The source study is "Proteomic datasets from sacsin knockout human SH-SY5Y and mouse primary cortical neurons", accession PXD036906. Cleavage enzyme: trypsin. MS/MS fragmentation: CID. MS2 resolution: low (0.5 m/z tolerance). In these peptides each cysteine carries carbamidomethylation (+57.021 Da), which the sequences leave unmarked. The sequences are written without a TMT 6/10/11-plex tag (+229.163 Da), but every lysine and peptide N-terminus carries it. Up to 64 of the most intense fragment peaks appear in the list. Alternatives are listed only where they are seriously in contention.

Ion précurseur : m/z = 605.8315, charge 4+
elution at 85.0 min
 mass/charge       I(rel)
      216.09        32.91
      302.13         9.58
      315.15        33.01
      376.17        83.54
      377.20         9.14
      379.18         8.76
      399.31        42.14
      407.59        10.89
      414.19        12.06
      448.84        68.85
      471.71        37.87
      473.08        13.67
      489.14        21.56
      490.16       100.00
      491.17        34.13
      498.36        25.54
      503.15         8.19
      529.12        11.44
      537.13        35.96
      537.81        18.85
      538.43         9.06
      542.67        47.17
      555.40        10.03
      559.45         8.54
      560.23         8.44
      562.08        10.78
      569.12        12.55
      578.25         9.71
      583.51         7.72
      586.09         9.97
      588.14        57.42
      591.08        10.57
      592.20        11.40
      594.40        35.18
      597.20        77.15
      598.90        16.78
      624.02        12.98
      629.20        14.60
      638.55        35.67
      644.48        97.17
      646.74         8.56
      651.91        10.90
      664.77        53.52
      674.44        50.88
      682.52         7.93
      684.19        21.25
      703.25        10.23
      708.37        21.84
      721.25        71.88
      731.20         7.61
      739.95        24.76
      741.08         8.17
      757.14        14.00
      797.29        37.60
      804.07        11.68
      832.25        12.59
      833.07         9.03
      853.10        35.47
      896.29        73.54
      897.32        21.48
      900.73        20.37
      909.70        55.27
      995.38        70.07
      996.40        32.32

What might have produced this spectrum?
QLSAQGQMTQLCELINK
Estimated probability: 0.99

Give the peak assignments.
y3++ = 302.13, y1 = 376.17, y1 13C = 377.20, y2 = 490.16, y2 13C = 491.17, b8++ = 537.13, b9++ = 588.14, y8++ = 624.02, b4 = 629.20, b10++ = 651.91, y9++ = 674.44, b11++ = 708.37, y10++ = 739.95, y11++ = 804.07, y12++ = 832.25, b13++ = 853.10, y13++ = 896.29, b14++ = 909.70

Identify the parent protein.
COP9 signalosome complex subunit 3 (Cops3, O88543), residues 14 to 30 (not unique: other genes encoding it, 1).

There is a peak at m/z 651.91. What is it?
Peak m/z 651.91 -> b10++: the first 10 residues (QLSAQGQMTQ), charge 2+.

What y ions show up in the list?
y1, y2, y3, y8, y9, y10, y11, y12 and y13.

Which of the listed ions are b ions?
b4, b8, b9, b10, b11, b13 and b14.